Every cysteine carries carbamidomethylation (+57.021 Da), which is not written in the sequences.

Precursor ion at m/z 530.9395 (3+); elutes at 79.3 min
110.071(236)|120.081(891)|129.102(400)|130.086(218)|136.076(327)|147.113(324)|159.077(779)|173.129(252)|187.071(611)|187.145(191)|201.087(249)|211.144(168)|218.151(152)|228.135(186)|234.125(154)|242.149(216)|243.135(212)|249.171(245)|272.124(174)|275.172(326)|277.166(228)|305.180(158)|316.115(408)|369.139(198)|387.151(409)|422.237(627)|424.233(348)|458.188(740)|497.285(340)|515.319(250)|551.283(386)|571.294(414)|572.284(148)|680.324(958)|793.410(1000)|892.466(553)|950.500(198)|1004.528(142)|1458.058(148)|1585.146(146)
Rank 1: DAEAALQVLEEFGAK
Certainty: 0.99
Other contenders: none
Molecular formula: C70H111N17O25
Calculated mass: 1589.7937 Da
Share of listed intensity explained: 67%
Cleavages seen: 11 of 14
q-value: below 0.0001
Neutral mass: 1589.797 Da
Peak labels: y7 793.410, y6 680.324, Imm-F 120.081, a2 159.077, b5 458.188, y4 422.237, b2 187.071, b4 387.151, b3 316.115, y1-H2O 129.102, y5 551.283, y3 275.172, y1 147.113, internal AE 201.087, y1-NH3 130.086, internal LQ 242.149, internal LE 243.135, b4-H2O 369.139, internal QV 228.135, internal AEA 272.124, y2 218.151

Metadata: The sample was digested using trypsin. Frag. method: HCD.